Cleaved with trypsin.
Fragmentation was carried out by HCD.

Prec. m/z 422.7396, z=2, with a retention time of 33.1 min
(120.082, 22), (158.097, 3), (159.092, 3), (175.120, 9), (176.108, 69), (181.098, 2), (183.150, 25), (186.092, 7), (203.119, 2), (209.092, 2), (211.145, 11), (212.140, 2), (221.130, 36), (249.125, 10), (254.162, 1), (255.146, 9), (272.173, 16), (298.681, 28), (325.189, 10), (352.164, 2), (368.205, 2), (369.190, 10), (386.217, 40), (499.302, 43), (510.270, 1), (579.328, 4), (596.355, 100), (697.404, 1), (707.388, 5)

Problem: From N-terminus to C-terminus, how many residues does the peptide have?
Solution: 7 residues long.

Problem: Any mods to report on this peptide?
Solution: No, none.

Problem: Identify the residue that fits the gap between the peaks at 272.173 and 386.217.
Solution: The spacing of 114.044 matches asparagine (N), whose residue mass is 114.043.

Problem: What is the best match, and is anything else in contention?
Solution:
1) FTPLNPR - 0.99

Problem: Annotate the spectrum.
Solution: imm(F) 120.082, y1 175.120, internal-PL-CO 183.150, internal-PL 211.145, a2 221.130, b2 249.125, y2-H2O 254.162, y2-NH3 255.146, y2 272.173, y5++ 298.681, internal-PLN 325.189, y3-H2O 368.205, y3-NH3 369.190, y3 386.217, y4 499.302, y5-NH3 579.328, y5 596.355, y6 697.404

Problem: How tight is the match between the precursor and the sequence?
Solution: From the calculated m/z, 422.7374, an error of +5.2 ppm follows.

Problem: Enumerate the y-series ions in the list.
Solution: y1, y2, y3, y4, y5 and y6.

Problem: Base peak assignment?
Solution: m/z 596.355 is due to y5, that is, the last 5 residues (PLNPR), charge 1+.